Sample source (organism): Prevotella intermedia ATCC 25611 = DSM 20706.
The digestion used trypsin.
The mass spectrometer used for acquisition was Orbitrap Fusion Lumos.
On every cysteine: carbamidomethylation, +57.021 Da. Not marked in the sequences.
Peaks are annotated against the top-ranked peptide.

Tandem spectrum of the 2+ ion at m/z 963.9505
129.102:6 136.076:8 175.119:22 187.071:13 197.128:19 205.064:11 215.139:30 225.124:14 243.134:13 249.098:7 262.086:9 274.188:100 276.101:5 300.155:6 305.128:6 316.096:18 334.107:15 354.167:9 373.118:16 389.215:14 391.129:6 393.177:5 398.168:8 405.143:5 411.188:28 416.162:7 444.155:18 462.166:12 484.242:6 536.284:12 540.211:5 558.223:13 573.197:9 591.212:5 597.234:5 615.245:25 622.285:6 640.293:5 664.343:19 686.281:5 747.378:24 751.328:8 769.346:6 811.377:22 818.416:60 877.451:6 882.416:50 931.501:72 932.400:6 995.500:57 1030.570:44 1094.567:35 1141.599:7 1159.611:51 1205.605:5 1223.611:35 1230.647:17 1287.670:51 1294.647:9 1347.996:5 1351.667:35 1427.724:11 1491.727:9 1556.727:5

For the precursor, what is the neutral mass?
Applying (m/z − 1.00728) × 2 yields 1925.886 Da.

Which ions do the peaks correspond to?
{"y_1+": 175.119, "y_2+": 274.188, "y_3+": 389.215, "y_4+": 536.284, "y_5+": 664.343, "y_6+": 811.377, "y_7+": 882.416, "y_8+": 995.500, "y_9+": 1094.567, "y_10+": 1223.611, "y_11+": 1294.647, "y_12+": 1351.667, "b_2+": 243.134, "b_9+": 932.400, "y_6-CH4SO+": 747.378, "y_7-CH4SO+": 818.416, "y_8-CH4SO+": 931.501, "y_9-CH4SO+": 1030.570, "y_10-CH4SO+": 1159.611, "y_10-H2O+": 1205.605, "y_11-CH4SO+": 1230.647, "y_12-CH4SO+": 1287.670, "y_14-CH4SO+": 1491.727, "b_2-H2O+": 225.124, "b_3-H2O+": 354.167, "b_4-H2O+": 411.188, "b_5-H2O+": 558.223, "b_6-H2O+": 615.245, "b_7-CH4SO+": 640.293, "b_7-H2O+": 686.281, "a_2+": 215.139, "internal EG": 187.071, "internal GM[+15.9949]": 205.064, "internal GM[+15.9949]G": 262.086, "internal M[+15.9949]Q": 276.101, "internal LEG": 300.155, "internal EGM[+15.9949]-H2O": 316.096, "internal EGM[+15.9949]": 334.107, "internal EGM[+15.9949]G": 391.129, "internal M[+15.9949]GAE": 405.143}

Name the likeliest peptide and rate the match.
ELEGM[+15.9949]GAEVLAM[+15.9949]QFDVR (0.99)

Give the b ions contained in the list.
b2 and b9.

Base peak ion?
m/z 274.188 represents y_2+, namely the last 2 residues (VR), charge 1+.

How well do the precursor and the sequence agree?
The deviation from the calculated m/z of 963.9504 is +0.1 ppm.

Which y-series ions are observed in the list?
y1, y2, y3, y4, y5, y6, y7, y8, y9, y10, y11 and y12.